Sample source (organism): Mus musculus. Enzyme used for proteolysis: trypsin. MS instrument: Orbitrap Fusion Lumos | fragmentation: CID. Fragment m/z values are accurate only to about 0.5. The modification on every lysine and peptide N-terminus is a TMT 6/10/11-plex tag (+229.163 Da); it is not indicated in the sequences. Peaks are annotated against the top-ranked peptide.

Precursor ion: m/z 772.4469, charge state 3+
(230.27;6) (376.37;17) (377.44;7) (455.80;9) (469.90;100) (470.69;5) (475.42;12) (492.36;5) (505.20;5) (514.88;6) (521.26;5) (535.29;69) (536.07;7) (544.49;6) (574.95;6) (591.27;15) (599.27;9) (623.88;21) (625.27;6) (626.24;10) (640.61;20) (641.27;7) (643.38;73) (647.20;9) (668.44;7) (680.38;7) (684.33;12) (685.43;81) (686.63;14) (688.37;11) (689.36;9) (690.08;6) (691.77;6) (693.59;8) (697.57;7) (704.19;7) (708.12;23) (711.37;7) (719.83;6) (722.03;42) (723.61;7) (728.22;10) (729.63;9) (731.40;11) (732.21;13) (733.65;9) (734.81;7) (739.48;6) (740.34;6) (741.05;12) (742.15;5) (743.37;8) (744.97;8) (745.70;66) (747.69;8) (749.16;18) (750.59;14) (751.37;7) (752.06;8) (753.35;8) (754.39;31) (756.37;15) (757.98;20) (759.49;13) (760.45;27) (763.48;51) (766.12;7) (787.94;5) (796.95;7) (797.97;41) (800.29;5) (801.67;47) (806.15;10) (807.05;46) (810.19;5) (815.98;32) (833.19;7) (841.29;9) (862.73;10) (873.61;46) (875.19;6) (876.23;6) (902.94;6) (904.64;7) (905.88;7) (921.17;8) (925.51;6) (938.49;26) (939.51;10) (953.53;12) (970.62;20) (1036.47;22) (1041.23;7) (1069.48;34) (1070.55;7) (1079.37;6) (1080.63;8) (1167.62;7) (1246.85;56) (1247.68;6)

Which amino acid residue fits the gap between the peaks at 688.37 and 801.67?
Taking the difference yields 113.30, in agreement with leucine or isoleucine (L/I), residue mass 113.08.

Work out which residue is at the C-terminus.
That is lysine (K).

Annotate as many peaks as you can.
y1+	376.37
b7++	469.90
y2+	475.42
b8++	535.29
y9++	623.88
b10++	640.61
y4-NH3+	668.44
y4+	685.43
y4+ M+1	686.63
b5+	688.37
b11++	722.03
y11-H2O++	749.16
y11++	757.98
b12-H2O++	763.48
b6+	801.67
b13-H2O++	807.05
b13++	815.98
y6+	873.61
b15++	921.17
b7+	938.49
b7+ M+1	939.51
b16++	970.62
y7+	1036.47
b8+	1069.48
b8+ M+1	1070.55
y9+	1246.85
y9+ M+1	1247.68

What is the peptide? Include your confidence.
SSQGVLHMPLYTSPIVK
Match confidence: 0.99

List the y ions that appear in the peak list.
y1, y2, y4, y6, y7, y9 and y11.

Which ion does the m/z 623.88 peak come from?
Ion y9++ is the peak at m/z 623.88: the last 9 residues (PLYTSPIVK), charge 2+.

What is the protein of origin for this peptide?
Hormone-sensitive lipase (Lipe, P54310), residues 650 to 666.